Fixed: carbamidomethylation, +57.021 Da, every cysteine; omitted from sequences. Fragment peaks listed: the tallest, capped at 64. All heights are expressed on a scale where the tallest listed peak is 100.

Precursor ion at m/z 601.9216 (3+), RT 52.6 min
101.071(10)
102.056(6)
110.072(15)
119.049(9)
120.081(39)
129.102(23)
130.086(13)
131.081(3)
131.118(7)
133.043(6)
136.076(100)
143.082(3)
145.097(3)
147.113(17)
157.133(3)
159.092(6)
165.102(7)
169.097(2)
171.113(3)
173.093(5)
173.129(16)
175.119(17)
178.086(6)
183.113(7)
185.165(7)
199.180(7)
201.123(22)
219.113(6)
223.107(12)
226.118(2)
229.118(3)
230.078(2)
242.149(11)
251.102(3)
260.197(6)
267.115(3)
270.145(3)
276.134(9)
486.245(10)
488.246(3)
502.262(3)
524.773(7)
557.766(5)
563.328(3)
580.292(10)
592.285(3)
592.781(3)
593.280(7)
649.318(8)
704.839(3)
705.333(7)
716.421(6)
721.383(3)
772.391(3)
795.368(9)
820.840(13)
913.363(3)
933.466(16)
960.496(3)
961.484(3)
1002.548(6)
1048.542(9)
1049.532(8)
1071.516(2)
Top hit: YSCCYHPDWTSSIK [90%]
Mods: only the fixed ones
Theoretical neutral mass: 1802.7392 Da
Share of listed intensity explained: 41%
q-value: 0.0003
Protein: Immunoglobulin superfamily member 1 (IGSF1, Q8N6C5)
Position in protein: 1036-1049
Taxon: Homo sapiens
Residues the ladder does not order: C3-H6, P7-D8, W9-S12
Ions assigned: 136.08 -> imm. Y, 129.10 -> y1-H2O+, 147.11 -> y1+, 933.47 -> y8+, 110.07 -> imm. H, 130.09 -> y1-NH3+, 820.84 -> y13++, 223.11 -> a2+, 133.04 -> imm. C(cam), 260.20 -> y2+, 159.09 -> imm. W, 721.38 -> y6+, 251.10 -> b2+

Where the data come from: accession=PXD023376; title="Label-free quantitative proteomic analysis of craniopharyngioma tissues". Species sampled: Homo sapiens. Frozen tumor tissue digested with trypsin; label-free nanoLC-MS/MS on Ultimate 3000 RSLC with EASY-Spray C18 50 cm column coupled to Q Exactive Plus, data-dependent top-15 HCD acquisition. Recorded for this sample: material: tumor tissue; clinical group: adamantinomatous craniopharyngioma. Proteins were cut into peptides with trypsin. Instrument used: Q Exactive Plus. Fragmentation used: HCD.